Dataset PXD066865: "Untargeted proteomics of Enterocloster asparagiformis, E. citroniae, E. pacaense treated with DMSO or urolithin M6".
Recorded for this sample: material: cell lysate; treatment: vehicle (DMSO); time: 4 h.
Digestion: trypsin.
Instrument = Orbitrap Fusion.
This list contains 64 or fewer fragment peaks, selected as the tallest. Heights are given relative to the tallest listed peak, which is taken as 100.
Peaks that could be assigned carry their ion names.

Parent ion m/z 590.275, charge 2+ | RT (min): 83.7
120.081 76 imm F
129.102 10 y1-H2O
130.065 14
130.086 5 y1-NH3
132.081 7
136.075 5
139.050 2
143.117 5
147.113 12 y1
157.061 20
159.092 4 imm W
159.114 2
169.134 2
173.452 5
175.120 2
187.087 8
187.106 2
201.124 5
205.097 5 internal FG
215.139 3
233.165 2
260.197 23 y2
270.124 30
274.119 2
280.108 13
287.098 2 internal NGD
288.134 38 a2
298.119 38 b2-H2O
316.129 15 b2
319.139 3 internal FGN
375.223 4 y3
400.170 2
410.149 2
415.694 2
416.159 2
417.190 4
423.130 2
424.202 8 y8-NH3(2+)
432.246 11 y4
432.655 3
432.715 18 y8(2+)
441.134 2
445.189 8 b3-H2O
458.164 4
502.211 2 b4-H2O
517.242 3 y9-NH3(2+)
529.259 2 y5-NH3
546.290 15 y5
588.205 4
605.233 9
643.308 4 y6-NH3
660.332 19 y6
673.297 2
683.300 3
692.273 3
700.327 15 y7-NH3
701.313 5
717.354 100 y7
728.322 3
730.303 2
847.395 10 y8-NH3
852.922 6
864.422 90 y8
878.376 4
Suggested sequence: EWFGNNGDLK
Probability correct: 99%
Modifications: none
Calculated mass: 1178.5356 Da
Backbone bonds with an ion: 8 of 9
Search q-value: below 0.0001
Source protein: Amino acid carrier protein (agcS, C0D7L7)
Location: 445-454
Taxon: [Clostridium] asparagiforme
Measured neutral mass: 1178.535 Da
Residues the ladder does not order: E1-W2